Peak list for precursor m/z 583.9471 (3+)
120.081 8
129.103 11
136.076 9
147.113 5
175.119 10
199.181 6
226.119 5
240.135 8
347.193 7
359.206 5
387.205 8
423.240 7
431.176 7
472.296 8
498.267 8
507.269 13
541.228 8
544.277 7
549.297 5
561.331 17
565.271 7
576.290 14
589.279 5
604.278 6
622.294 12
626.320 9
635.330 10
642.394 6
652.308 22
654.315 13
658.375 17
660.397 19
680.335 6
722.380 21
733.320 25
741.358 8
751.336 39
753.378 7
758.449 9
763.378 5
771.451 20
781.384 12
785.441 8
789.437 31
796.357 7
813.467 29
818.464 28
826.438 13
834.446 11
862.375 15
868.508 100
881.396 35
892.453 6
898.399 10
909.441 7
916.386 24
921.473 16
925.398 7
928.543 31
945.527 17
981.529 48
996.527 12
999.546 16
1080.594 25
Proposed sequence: AEESC(cam)VEGVEVTLAEK (90%)
Precursor error: +3.2 ppm
Matched intensity: 11%
Cleavages seen: 6 of 15
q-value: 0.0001
Precursor neutral mass: 1748.819 Da
Ions assigned: 129.103 [y1-H2O] | 147.113 [y1] | 347.193 [y3] | 561.331 [y5] | 660.397 [y6] | 789.437 [y7] | 945.527 [y9]

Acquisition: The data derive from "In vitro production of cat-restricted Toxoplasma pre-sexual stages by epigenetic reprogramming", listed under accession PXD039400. The study's record names Homo sapiens and Toxoplasma gondii RH. Conditions of this sample: strain: RH AP2XII-1 mAID / AP2XI-2 mAID; material: infected human foreskin fibroblast cells; genotype: AP2XII-1 and AP2XI-2 conditional double knockdown (auxin-inducible degron); treatment: indole-3-acetic acid (AP2 depletion); time: 48 h; medium: DMEM with 10% fetal bovine serum. Protein digestion was performed with trypsin. Acquisition instrument: Q Exactive HF.